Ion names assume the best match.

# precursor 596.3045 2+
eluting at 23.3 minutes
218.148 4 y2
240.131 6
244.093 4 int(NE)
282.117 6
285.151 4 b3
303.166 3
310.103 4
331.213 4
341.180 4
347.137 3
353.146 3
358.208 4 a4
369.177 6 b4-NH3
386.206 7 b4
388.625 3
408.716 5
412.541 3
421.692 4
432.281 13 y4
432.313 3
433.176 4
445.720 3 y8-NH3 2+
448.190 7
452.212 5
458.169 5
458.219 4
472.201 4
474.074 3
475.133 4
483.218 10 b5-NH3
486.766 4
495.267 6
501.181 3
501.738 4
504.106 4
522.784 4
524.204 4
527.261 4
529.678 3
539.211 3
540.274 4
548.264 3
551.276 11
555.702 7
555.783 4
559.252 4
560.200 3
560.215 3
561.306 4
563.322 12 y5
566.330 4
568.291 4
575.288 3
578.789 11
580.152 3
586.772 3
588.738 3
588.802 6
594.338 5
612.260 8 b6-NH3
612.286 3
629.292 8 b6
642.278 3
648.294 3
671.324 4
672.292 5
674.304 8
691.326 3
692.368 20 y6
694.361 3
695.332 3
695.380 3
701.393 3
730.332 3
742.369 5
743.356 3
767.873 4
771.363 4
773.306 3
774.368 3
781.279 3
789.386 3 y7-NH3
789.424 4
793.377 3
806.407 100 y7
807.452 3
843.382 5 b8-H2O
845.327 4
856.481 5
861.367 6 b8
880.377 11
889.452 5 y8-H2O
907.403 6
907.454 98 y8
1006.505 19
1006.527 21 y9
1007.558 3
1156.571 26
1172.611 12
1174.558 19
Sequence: ANVTNEMTIAK 0.99
Modifications: none; Theoretical neutral mass: 1190.5965 Da; Mass error: -1.7 ppm; Bond coverage: 8 of 10; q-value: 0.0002; Species: Caulobacter vibrioides; Peptide ends: one end was not made by the enzyme

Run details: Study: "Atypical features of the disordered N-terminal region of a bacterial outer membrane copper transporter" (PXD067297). The sample material stems from Caulobacter vibrioides NA1000. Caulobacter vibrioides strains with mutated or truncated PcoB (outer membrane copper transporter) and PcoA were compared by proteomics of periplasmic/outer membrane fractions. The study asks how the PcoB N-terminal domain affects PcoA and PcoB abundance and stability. Sample conditions: strain: NA1000; medium: PYE. Proteins were digested with trypsin. The measurements were made on timsTOF Pro.